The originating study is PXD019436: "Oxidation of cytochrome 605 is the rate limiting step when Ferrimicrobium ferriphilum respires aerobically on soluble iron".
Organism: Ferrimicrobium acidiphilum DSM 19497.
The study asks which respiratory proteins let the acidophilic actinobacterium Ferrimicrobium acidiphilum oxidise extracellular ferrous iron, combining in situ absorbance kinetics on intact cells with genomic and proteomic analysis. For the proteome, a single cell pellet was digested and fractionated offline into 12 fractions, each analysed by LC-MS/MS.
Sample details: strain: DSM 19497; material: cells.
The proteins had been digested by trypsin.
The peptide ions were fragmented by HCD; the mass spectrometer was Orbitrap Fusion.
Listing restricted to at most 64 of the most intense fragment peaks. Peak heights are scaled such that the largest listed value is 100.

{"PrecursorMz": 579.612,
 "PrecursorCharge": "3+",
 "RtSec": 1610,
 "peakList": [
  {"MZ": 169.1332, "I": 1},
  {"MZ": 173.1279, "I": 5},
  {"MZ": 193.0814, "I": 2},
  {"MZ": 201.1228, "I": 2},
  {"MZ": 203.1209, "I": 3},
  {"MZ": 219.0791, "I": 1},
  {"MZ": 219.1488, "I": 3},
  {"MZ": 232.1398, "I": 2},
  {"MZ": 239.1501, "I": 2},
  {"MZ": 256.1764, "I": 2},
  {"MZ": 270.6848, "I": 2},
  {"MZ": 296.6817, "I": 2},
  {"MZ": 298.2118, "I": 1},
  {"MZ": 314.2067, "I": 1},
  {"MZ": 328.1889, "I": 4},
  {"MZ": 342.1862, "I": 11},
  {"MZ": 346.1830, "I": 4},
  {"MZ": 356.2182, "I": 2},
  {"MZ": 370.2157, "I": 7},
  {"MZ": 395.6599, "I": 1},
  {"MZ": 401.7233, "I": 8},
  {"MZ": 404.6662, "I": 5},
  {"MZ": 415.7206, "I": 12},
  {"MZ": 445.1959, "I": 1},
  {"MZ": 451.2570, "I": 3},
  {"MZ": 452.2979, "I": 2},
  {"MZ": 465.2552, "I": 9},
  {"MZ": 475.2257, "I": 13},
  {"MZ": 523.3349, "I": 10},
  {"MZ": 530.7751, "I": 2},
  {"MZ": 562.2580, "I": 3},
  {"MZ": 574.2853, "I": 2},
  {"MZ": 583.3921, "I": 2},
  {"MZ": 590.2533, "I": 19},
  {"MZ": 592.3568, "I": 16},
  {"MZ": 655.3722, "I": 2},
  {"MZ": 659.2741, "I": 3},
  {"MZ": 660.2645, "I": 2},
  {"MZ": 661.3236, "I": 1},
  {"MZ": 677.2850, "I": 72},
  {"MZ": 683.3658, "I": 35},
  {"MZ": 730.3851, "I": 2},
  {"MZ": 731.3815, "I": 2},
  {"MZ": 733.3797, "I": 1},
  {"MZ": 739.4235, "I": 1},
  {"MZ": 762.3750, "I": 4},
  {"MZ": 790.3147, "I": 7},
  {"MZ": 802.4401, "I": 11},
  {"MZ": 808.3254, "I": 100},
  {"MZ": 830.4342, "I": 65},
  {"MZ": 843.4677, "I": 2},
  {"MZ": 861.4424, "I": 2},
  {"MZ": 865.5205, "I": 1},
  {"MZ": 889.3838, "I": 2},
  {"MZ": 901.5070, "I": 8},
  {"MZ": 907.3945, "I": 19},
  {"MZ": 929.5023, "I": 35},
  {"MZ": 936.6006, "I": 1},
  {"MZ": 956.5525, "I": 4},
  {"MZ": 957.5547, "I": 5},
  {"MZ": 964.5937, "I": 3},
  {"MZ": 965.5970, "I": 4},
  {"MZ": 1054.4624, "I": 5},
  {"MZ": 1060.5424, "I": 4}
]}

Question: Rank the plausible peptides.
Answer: {"VRPVAC[+57.0215]FVMSDENGR": "confident"}

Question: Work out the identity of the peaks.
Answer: [(808.3254, "y7+"), (677.2850, "y6+"), (830.4342, "b7+"), (929.5023, "b8+"), (683.3658, "b6+"), (907.3945, "y8+"), (590.2533, "y5+"), (475.2257, "y4+"), (415.7206, "b7++"), (802.4401, "a7+"), (342.1862, "b6++"), (523.3349, "b5+"), (465.2552, "b8++"), (901.5070, "a8+"), (790.3147, "y7-H2O+"), (404.6662, "y7++"), (1054.4624, "y9+"), (1060.5424, "b9+"), (346.1830, "y3+"), (659.2741, "y6-H2O+"), (574.2853, "b10++"), (452.2979, "b4+"), (660.2645, "y6-NH3+"), (256.1764, "b2+"), (889.3838, "y8-H2O+"), (655.3722, "a6+"), (232.1398, "y2+"), (239.1501, "b2-NH3+"), (530.7751, "b9++"), (219.0791, "MS internal"), (395.6599, "y7-H2O++"), (445.1959, "y8-H2O++")]
Likely also present: AILVTVGASDGR/2 at m/z 579.83, with b3+ 298.2118, y6+ 562.2580, y7+ 661.3236, y8+ 762.3750, y9+ 861.4424